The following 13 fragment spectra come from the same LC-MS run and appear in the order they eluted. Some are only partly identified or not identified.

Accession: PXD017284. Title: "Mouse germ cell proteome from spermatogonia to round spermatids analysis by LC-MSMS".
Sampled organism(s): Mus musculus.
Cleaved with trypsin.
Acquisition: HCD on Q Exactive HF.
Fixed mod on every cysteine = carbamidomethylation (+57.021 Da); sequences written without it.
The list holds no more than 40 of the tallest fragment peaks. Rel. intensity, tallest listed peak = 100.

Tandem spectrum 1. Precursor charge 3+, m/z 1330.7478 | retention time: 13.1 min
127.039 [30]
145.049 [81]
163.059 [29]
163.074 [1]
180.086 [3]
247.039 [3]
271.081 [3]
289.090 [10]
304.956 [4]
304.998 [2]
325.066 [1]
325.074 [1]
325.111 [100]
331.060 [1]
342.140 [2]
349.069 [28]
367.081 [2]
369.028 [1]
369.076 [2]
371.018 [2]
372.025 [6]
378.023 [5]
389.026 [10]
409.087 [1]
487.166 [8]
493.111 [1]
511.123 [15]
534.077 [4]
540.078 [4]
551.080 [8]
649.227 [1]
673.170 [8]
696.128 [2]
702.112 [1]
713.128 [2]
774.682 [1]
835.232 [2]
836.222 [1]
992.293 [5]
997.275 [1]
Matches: unknown

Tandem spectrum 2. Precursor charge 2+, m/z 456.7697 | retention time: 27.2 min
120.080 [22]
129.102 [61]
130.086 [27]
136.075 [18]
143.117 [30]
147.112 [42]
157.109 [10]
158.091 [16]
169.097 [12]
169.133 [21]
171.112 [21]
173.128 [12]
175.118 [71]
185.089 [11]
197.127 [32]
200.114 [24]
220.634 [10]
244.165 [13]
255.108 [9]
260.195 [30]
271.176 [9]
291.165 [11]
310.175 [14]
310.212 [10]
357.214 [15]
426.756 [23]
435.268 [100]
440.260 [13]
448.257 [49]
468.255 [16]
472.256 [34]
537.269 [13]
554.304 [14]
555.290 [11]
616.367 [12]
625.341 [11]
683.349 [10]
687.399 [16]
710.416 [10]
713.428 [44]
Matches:
  [Acetyl]-GLRAGGALR	0.65
Assignments: 157.109 y1-H2O, 158.091 y1-NH3, 175.118 y1, 220.634 b4^2, 271.176 y2-NH3, 440.260 b4, 448.257 precursor-NH3^2, 554.304 b6, 625.341 b7
Probable co-eluting peptide: DRPVSQPSLVGSK/3 at m/z 457.25, with 147.112 y1, 291.165 y3, 468.255 b4, 555.290 b5, 683.349 b6, 687.399 y7

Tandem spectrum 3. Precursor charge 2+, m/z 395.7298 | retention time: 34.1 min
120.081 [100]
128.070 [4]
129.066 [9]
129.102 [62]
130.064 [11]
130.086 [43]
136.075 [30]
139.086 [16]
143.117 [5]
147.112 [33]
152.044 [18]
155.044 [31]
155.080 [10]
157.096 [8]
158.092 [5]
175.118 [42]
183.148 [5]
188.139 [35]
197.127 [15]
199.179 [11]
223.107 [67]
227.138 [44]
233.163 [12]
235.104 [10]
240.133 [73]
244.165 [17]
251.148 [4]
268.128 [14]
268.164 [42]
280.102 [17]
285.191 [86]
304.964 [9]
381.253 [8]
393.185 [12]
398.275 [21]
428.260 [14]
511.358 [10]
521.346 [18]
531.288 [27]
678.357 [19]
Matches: unidentified

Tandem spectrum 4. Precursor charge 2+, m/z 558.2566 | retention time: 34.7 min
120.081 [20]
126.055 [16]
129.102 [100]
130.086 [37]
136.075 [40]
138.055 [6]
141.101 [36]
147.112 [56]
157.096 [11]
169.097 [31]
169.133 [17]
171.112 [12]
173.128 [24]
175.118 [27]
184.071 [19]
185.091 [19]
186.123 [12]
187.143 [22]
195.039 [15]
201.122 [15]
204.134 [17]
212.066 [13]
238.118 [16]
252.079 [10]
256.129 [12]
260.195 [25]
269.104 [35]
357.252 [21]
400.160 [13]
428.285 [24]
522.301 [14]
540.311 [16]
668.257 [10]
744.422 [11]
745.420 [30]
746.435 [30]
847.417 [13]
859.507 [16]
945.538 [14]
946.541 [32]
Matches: no confident match

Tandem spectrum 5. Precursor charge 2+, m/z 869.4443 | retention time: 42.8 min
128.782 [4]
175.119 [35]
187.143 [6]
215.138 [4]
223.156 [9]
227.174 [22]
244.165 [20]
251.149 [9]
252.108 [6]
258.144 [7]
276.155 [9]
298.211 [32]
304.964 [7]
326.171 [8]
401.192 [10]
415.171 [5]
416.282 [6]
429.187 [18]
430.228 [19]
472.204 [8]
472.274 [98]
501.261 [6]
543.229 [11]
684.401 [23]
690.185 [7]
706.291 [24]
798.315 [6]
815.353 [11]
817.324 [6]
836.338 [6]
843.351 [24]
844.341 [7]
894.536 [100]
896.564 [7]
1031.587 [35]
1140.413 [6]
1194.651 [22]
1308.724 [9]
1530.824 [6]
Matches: no peptide assigned

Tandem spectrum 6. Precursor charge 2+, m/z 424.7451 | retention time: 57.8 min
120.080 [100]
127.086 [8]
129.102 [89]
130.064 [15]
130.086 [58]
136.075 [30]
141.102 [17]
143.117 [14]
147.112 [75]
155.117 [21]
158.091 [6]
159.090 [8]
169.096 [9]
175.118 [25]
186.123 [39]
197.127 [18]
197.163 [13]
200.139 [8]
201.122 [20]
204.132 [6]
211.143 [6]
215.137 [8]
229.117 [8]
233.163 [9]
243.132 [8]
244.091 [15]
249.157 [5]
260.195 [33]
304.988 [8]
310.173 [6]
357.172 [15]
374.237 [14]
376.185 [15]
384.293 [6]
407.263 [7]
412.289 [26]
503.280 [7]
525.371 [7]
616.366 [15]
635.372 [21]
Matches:
  NVDLFLK	0.55
Assignments: 120.080 imm. F, 129.102 y1-H2O, 130.086 y1-NH3, 147.112 y1, 186.123 a2, 201.122 int. DL-CO, 229.117 int. DL, 260.195 y2, 376.185 int. DLF, 407.263 y3, 635.372 y5
Probable co-eluting peptide: KVLAIELENLK/3 at m/z 423.93, with 374.237 y3, 412.289 b4, 503.280 y4, 616.366 y5

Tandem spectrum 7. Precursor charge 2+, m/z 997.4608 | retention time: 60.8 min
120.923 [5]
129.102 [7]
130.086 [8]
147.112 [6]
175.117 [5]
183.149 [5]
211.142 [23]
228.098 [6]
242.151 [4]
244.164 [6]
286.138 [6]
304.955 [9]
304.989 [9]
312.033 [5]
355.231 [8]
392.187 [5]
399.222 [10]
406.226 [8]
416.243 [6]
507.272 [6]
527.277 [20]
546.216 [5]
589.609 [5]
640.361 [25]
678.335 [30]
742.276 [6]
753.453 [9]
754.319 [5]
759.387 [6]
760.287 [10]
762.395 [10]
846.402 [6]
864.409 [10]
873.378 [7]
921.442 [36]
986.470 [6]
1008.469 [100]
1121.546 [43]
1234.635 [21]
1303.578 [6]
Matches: not identified

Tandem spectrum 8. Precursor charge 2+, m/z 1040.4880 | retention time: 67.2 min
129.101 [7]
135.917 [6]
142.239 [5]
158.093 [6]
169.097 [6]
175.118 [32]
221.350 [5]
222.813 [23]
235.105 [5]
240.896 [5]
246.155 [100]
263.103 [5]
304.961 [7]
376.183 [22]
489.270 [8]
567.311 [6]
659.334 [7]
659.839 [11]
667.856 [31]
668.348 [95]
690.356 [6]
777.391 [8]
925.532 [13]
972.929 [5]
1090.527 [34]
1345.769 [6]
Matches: unassigned

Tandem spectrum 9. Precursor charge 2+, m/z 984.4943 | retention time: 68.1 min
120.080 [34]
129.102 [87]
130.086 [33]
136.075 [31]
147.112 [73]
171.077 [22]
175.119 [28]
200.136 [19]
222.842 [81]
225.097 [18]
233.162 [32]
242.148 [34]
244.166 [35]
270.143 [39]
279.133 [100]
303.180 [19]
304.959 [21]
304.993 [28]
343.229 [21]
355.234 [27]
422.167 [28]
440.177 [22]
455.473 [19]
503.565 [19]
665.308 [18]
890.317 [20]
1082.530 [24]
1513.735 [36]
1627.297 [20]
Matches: not identified

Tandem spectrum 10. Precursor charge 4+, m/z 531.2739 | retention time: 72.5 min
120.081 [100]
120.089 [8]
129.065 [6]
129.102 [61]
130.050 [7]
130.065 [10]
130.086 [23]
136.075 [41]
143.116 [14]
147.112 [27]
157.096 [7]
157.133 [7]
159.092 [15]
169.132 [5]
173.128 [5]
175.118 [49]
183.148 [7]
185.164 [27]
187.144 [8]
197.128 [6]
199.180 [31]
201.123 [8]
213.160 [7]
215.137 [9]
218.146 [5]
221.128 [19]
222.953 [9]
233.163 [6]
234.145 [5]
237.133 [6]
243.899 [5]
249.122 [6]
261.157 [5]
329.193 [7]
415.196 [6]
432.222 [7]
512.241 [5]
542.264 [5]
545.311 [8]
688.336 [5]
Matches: unidentified

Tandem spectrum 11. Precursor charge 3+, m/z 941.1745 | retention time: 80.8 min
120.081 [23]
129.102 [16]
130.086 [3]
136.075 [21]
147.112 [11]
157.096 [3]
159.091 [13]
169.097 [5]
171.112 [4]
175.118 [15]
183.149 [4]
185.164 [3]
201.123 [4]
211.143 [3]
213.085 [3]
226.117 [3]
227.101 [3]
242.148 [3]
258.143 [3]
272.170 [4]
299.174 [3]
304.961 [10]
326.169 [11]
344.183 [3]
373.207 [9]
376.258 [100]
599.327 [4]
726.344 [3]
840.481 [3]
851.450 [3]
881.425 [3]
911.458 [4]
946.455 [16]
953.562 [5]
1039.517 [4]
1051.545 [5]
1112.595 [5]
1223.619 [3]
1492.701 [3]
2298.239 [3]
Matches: none found

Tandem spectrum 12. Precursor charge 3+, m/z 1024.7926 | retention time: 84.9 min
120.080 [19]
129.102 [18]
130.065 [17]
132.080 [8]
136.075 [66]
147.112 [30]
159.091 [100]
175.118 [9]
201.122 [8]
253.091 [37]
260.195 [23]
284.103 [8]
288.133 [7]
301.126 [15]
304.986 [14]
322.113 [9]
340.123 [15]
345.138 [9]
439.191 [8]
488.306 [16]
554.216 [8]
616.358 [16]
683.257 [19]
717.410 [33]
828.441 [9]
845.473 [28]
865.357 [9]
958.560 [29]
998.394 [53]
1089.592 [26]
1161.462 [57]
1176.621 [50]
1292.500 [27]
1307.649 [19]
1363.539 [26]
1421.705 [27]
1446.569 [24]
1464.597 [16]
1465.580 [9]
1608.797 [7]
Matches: unassigned

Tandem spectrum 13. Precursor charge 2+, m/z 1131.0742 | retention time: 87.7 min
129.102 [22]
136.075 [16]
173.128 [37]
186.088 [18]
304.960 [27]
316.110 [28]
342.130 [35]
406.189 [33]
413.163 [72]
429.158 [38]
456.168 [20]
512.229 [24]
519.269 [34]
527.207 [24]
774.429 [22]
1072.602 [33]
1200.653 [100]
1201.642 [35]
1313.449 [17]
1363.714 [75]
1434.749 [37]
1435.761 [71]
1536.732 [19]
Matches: unknown